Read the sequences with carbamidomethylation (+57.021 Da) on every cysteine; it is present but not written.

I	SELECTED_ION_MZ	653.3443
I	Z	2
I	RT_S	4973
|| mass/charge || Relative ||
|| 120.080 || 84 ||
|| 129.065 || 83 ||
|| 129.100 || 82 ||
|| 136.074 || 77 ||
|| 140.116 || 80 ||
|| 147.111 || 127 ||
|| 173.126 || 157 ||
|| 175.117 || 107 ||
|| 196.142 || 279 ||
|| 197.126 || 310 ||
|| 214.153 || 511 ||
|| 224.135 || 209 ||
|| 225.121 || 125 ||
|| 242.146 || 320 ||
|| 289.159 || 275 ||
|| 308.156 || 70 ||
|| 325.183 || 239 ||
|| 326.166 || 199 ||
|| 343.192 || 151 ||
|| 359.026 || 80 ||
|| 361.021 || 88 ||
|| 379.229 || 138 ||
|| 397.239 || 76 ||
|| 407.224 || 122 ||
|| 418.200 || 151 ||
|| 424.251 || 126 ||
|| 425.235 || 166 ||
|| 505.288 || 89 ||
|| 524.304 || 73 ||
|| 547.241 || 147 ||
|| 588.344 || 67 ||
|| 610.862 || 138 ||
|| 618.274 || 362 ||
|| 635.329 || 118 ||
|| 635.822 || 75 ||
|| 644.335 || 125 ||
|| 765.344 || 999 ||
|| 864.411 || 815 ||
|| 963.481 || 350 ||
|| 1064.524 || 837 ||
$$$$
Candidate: QLTVVFAEENR
Probability: 0.99
PTMs: none; Precursor error: +1.2 ppm; Intensity explained: 74%; Backbone bonds with an ion: 9 of 10; Precursor neutral mass: 1304.674 Da; Order not fixed by the main ion series: Q1-L2
Peak annotations: {"120.08": "Imm-F", "175.12": "y1", "214.15": "a2", "224.14": "b2-H2O", "225.12": "b2-NH3", "242.15": "b2", "289.16": "y2", "325.18": "b3-H2O", "326.17": "b3-NH3", "343.19": "b3", "418.20": "y3", "424.25": "b4-H2O", "425.24": "b4-NH3", "524.30": "b5-NH3", "547.24": "y4", "618.27": "y5", "644.34": "precursor-H2O^2", "765.34": "y6", "864.41": "y7", "963.48": "y8", "1064.52": "y9"}

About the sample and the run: Sample conditions: organism: Nicotiana benthamiana. Cleaved with trypsin. For these measurements the instrument was Orbitrap Exploris 480 and fragmentation was done by HCD.